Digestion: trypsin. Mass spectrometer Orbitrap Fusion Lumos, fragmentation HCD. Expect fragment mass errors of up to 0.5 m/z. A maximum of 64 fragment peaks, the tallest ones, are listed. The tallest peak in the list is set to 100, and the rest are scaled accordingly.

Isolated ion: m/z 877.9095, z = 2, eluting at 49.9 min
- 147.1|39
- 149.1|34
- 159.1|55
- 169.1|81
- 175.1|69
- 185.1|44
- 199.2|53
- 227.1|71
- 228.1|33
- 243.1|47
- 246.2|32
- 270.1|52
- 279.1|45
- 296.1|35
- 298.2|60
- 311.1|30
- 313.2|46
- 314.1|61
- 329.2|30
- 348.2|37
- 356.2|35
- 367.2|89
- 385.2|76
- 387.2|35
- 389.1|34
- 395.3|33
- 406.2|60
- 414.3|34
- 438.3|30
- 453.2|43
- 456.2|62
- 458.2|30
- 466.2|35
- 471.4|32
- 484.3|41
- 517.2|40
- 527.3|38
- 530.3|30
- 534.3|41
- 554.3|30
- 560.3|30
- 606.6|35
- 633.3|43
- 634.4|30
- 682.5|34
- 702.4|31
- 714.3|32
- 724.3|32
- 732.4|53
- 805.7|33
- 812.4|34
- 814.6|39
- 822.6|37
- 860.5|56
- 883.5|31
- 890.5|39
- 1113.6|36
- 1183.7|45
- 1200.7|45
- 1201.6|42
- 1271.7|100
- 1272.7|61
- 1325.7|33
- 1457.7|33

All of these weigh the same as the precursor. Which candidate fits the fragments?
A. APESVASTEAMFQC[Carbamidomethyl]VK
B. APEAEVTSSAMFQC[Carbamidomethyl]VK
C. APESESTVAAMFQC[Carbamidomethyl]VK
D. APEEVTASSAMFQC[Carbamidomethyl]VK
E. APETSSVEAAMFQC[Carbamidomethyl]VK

A, namely APESVASTEAMFQC[Carbamidomethyl]VK. How many b and y ions match? 14 for A, 9 for B, 12 for C, 9 for D and 9 for E.

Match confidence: 0.99
Marked peaks: 1271.7: y11, 367.2: b4-H2O, 169.1: b2, 385.2: b4, 1272.7: y11 iso1, 406.2: y3, 298.2: b3, 270.1: a3, 1200.7: y10, 1201.6: y10 iso1, 534.3: y4, 484.3: b5, 147.1: y1, 1113.6: y9, 812.4: y6, 1457.7: y13, 246.2: y2, 883.5: y7